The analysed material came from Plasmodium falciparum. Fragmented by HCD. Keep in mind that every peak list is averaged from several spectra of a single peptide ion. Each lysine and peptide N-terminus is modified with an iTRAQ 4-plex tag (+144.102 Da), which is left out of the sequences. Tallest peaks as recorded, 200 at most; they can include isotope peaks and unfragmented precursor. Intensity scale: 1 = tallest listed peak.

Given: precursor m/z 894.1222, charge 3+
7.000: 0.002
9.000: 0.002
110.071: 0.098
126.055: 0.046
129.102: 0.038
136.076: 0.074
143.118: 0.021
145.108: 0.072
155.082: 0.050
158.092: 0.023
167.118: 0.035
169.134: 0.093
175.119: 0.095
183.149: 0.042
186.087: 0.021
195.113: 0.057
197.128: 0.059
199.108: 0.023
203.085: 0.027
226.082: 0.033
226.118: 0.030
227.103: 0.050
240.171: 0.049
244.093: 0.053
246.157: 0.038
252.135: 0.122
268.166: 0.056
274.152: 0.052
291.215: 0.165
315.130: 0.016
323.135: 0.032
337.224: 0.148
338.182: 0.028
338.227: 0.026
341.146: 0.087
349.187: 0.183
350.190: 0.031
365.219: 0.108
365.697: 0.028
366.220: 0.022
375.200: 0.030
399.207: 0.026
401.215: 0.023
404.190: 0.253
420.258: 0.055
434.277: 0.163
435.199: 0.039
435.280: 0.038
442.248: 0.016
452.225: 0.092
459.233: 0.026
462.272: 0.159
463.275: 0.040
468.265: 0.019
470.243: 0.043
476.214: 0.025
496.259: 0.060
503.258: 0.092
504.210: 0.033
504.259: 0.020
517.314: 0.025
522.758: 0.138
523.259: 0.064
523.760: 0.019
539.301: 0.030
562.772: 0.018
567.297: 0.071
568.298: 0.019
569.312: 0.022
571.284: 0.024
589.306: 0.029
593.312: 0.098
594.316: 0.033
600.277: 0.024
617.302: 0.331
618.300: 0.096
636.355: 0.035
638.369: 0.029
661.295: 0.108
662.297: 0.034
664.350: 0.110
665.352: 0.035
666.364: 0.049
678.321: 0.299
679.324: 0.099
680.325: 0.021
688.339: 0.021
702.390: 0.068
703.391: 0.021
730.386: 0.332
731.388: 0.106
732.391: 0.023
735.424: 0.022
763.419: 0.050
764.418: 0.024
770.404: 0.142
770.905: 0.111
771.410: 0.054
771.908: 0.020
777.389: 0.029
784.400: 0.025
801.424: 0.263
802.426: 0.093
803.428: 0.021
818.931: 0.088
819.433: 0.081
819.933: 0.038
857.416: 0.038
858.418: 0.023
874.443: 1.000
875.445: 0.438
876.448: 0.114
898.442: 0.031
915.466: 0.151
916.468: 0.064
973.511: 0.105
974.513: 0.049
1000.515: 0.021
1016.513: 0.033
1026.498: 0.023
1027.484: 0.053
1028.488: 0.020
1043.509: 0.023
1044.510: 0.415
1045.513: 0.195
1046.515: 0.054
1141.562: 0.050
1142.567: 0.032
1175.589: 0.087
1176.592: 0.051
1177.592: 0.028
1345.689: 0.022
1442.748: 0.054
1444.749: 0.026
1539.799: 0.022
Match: ETQNLANEPPPGIAMVPVPENYR
Conf.: 0.50
Alternatives: ETQNLANEPPPGIMAVPVPENYR [0.25]
The order of two neighbouring residues is in doubt.
Matched peaks for the first candidate: 136.076: Y immonium; 145.108: intact tag; 155.082: int. PG; 158.092: y1-NH3; 167.118: int. PP-CO; 169.134: int. VP-CO; 175.119: y1; 186.087: int. AN; 195.113: int. PP; 197.128: int. VP; 199.108: int. EP-CO; 203.085: int. AM; 226.082: int. NE-H2O; 227.103: int. EP; 244.093: int. NE; 246.157: a1; 252.135: int. PPG; 268.166: int. PGI; 274.152: b1; 315.130: int. ANE; 323.135: int. NEP-H2O; 338.182: y2; 341.146: int. NEP; 349.187: int. PPPG; 350.190: int. PPPG isotope; 365.219: int. PPGI; 366.220: int. PPGI isotope; 375.200: b2; 399.207: int. AMVP; 435.199: y3-NH3; 452.225: y3; 462.272: int. PPPGI; 463.275: int. PPPGI isotope; 470.243: int. PGIAM; 503.258: b3; 504.210: int. PENY; 504.259: b3 isotope; 567.297: int. PPGIAM; 568.298: int. PPGIAM isotope; 569.312: int. PGIAMV; 589.306: a4; 600.277: b4-NH3; 617.302: b4; 618.300: b4 isotope; 661.295: y5-NH3; 662.297: y5-NH3 isotope; 664.350: y12-H2O^2; 678.321: y5; 679.324: y5 isotope; 680.325: y5 2nd isotope; 702.390: a5; 703.391: a5 isotope; 730.386: b5; 731.388: b5 isotope; 732.391: b5 2nd isotope; 770.404: y14^2; 770.905: y14^2 isotope; 771.410: y14^2 2nd isotope; 771.908: y14^2 3rd isotope; 777.389: y6; 784.400: b6-NH3; 801.424: b6; 802.426: b6 isotope; 803.428: b6 2nd isotope; 818.931: y15^2; 819.433: y15^2 isotope; 819.933: y15^2 2nd isotope; 857.416: y7-NH3; 858.418: y7-NH3 isotope; 874.443: y7; 875.445: y7 isotope; 876.448: y7 2nd isotope; 898.442: b7-NH3; 915.466: b7; 916.468: b7 isotope; 973.511: y8; 974.513: y8 isotope; 1016.513: a8; 1026.498: b8-H2O; 1027.484: b8-NH3; 1028.488: b8-NH3 isotope; 1044.510: b8; 1045.513: b8 isotope; 1046.515: b8 2nd isotope; 1141.562: b9; 1142.567: b9 isotope; 1175.589: y10; 1176.592: y10 isotope; 1177.592: y10 2nd isotope; 1345.689: y12; 1442.748: y13; 1539.799: y14